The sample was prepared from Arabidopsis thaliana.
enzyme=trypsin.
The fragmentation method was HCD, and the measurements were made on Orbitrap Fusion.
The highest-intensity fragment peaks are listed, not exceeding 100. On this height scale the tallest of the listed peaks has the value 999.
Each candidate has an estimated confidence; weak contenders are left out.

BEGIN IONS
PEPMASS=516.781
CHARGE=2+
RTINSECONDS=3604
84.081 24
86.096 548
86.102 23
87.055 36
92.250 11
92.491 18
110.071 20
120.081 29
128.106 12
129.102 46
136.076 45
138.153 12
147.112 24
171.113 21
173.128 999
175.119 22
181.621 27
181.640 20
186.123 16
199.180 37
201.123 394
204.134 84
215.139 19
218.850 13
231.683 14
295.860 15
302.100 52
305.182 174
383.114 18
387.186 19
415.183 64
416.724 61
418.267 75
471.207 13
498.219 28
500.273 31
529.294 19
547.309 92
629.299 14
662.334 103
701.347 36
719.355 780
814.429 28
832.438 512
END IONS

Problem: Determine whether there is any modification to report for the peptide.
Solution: None to report.

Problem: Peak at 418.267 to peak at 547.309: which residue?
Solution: The separation is 129.042, consistent with glutamate (E) at residue mass 129.043.

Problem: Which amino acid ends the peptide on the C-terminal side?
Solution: Lysine (K)

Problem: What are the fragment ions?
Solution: 147.112 y1, 204.134 y2, 305.182 y3, 418.267 y4, 547.309 y5, 662.334 y6, 719.355 y7, 832.438 y8, 416.724 y8^2, 201.123 b2, 129.102 y1-H2O, 186.123 y2-H2O, 529.294 y5-H2O, 701.347 y7-H2O, 814.429 y8-H2O, 173.128 a2, 171.113 int(IG), 215.139 int(LT), 302.100 int(GDE), 415.183 int(IGDE), 84.081 immonium K-NH3, 86.096 immonium L/I

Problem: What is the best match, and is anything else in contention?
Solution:
- SLIGDELTGK (99%)

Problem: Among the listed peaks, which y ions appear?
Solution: y1, y2, y3, y4, y5, y6, y7 and y8.

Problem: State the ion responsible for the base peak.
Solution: Ion a2 is the peak at m/z 173.128: the first 2 residues (SL), charge 1+, minus CO.